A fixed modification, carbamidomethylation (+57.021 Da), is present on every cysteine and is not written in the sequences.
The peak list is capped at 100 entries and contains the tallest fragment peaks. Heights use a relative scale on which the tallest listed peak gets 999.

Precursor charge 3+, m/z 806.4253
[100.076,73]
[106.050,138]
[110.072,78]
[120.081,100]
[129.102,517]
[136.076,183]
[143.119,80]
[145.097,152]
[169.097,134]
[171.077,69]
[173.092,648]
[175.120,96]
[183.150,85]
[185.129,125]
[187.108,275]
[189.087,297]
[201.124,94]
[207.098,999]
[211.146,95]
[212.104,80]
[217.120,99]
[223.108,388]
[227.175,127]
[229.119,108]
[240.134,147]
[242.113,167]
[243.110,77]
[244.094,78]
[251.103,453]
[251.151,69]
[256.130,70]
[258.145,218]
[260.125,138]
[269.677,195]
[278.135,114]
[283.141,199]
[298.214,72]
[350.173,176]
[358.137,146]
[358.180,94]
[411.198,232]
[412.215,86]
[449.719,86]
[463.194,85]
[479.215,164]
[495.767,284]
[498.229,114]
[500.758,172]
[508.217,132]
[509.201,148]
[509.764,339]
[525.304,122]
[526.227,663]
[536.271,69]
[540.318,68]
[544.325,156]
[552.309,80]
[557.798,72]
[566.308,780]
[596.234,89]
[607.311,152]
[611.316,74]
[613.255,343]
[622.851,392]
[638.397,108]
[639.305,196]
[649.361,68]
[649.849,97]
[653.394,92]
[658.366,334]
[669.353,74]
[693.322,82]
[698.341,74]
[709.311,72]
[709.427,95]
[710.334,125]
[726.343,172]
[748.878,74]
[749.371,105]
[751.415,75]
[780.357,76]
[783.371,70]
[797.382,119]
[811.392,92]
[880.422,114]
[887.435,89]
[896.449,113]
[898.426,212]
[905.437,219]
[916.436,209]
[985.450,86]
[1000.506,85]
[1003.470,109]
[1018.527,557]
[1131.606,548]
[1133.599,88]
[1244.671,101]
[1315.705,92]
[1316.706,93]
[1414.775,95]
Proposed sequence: SYVEKPNSIILAVSPANQDIATS
Confidence: confident
PTMs: none | Theoretical neutral mass: 2416.2486 Da | Mass error: +2.3 ppm | Intensity explained: 67% | Specificity: one end was not made by the enzyme
Ion assignments: 106.050 y(1), 136.076 Y immonium, 145.097 int AT-CO, 169.097 int PA, 173.092 int AT, 185.129 int LA, 187.108 int VS, 189.087 y(2)-H2O, 201.124 int SI, 207.098 y(2), 212.104 int PN, 223.108 a(2), 227.175 int II, 229.119 int VE, 240.134 int EK-H2O, 243.110 int NQ, 244.094 int QD, 251.103 b(2), 256.130 int SPA, 258.145 int EK, 260.125 y(3)-H2O, 278.135 y(3), 283.141 int PAN, 298.214 int ILA, 350.173 b(3), 358.137 int NQD, 411.198 int PANQ, 479.215 b(4), 500.758 b(9)-H2O²⁺, 509.764 b(9)²⁺, 525.304 int PNSII, 526.227 int PANQD, 557.798 b(10)-NH3²⁺, 566.308 b(10)²⁺, 607.311 b(5), 622.851 b(11)²⁺, 649.361 b(12)-H2O²⁺, 649.849 b(12)-NH3²⁺, 658.366 b(12)²⁺, 751.415 b(14)²⁺, 887.435 b(8)-H2O, 898.426 y(9)-H2O, 905.437 b(8), 916.436 y(9), 985.450 y(10)-H2O, 1000.506 b(9)-H2O, 1003.470 y(10), 1018.527 b(9), 1131.606 b(10), 1244.671 b(11), 1414.775 b(13)

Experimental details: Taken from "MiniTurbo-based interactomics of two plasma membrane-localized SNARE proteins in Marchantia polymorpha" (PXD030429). Material from Marchantia polymorpha was analysed. Digestion enzyme: trypsin. Acquisition: HCD on Q Exactive.